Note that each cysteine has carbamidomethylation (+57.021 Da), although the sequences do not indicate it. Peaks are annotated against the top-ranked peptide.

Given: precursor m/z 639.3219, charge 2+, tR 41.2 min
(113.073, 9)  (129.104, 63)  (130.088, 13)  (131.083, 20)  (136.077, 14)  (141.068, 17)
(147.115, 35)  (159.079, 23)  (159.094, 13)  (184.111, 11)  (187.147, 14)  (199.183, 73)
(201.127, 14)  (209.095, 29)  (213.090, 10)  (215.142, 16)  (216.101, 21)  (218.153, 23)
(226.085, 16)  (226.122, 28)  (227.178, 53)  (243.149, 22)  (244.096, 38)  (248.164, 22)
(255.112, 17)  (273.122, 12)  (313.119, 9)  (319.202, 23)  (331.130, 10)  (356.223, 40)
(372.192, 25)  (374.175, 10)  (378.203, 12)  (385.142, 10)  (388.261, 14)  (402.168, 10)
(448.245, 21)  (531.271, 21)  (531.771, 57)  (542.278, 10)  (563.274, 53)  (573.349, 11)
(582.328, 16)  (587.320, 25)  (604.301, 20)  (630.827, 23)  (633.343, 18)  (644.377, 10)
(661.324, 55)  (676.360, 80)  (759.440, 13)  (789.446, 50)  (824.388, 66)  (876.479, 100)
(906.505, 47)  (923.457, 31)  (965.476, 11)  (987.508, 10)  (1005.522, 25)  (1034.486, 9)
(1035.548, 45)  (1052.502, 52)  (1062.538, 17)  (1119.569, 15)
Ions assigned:
ion	m/z
y1-H2O	129.104
y1-NH3	130.088
a2	131.083
b2-H2O	141.068
y1	147.115
b2	159.079
y2	248.164
b3-H2O	255.112
b3	273.122
internal NES-H2O	313.119
y3	319.202
internal NES	331.130
a4	374.175
b4-NH3	385.142
b4	402.168
y4	448.245
y5	563.274
y6	676.360
y7	789.446
y8	876.479
y9-H2O	987.508
y9	1005.522
y10	1119.569
Rank 1: GTNESLLDEATK (confidence 99%)
Calculated mass: 1276.6147 Da; Mass error: +11.4 ppm; Matched intensity: 38%; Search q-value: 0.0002; Taxon: Carnobacterium maltaromaticum; Observed mass: 1276.629 Da; Residues whose order the peaks leave open: G1-T2
Likely interfering peptide: IIEVYGPESSGK (2+, m/z 639.85): b2 227.178, b3 356.223, y4 378.203, y6 604.301, y7 661.324, y8 824.388, y9 923.457, y10 1052.502

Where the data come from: Sample details: material: bacterial cells; medium: meat simulation medium; time: exponential growth phase. Enzyme used for proteolysis: trypsin. Acquired on Q Exactive HF-X with HCD.